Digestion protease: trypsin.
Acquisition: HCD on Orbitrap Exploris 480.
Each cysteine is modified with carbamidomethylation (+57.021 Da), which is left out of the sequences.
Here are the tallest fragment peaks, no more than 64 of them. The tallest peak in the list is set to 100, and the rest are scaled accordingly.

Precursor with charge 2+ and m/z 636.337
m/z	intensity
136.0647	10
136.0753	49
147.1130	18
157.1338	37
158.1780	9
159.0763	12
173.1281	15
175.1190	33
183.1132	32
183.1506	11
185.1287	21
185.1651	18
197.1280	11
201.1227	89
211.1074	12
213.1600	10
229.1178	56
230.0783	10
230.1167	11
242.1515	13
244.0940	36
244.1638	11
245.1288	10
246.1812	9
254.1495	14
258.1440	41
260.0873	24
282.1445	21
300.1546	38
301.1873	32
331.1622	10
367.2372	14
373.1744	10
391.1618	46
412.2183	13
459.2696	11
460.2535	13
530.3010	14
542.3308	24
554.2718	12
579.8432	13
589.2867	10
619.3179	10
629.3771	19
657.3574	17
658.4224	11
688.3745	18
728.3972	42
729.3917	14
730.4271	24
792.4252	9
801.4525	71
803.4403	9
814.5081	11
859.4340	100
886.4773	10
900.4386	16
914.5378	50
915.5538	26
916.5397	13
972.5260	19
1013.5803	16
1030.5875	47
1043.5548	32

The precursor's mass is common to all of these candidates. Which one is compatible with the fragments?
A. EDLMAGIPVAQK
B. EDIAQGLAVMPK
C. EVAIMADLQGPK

EVAIMADLQGPK, choice C.

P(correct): 99%
Assigned peaks: 147.1130 -> y1 | 244.1638 -> y2 | 301.1873 -> y3 | 542.3308 -> y5 | 657.3574 -> y6 | 728.3972 -> y7 | 859.4340 -> y8 | 972.5260 -> y9 | 1043.5548 -> y10 | 229.1178 -> b2 | 300.1546 -> b3 | 412.2183 -> y4-NH3 | 211.1074 -> b2-H2O | 282.1445 -> b3-H2O | 201.1227 -> a2